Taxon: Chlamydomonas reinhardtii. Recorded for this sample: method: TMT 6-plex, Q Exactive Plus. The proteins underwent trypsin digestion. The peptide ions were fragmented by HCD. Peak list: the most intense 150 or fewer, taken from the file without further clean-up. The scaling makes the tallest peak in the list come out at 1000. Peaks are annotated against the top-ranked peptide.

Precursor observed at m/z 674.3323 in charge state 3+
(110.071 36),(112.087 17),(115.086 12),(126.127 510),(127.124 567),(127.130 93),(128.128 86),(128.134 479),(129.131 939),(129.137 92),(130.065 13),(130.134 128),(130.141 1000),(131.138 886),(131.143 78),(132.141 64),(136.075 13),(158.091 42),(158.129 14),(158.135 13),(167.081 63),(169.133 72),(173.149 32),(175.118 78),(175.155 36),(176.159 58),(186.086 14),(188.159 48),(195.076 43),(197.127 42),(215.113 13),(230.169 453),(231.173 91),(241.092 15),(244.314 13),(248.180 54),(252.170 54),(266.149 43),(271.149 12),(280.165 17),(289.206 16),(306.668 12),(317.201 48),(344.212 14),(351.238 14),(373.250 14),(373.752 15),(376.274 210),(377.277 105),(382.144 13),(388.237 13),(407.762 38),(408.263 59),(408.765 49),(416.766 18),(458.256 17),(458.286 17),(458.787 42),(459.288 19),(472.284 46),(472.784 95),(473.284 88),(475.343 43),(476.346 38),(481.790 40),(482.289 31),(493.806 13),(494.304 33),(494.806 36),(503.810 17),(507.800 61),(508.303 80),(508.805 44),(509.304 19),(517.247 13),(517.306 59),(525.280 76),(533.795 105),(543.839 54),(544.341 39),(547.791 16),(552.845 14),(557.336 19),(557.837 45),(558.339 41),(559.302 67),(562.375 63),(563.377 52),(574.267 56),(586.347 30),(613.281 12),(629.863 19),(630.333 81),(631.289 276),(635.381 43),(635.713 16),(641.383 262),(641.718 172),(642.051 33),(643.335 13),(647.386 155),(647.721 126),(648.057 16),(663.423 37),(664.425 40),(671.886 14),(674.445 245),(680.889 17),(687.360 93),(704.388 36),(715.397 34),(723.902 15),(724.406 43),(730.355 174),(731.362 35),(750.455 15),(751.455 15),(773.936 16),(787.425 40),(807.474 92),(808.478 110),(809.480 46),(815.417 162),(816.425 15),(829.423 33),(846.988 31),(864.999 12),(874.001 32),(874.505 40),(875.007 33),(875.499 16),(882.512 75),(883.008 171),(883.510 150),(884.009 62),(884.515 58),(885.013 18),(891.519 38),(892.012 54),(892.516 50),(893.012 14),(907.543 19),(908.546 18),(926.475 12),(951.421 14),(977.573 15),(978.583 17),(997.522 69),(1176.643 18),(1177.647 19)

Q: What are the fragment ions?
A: 112.09: imm R-NH3, 126.13: reporter, 127.12: reporter, 127.13: reporter, 128.13: reporter, 128.13: reporter, 129.13: reporter, 129.14: reporter, 130.13: reporter, 130.14: reporter, 131.14: reporter, 131.14: reporter, 132.14: reporter iso1, 158.09: y(1)-NH3, 175.12: y(1), 215.11: y(2)-NH3, 230.17: cleaved tag, 231.17: cleaved tag iso1, 271.15: y(3)-H2O, 344.21: b(1), 458.26: b(2), 517.25: y(7), 559.30: b(3), 574.27: y(8), 630.33: b(4), 631.29: y(9), 687.36: b(5), 730.36: y(10), 731.36: y(10) iso1, 787.43: a(6), 815.42: b(6), 816.43: b(6) iso1, 829.42: y(11), 926.48: y(12), 997.52: b(8)-H3PO4

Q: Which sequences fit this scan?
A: [TMT6plex]-NNTAGQLS[Phospho]PVVGGGGGGGGR [very strong]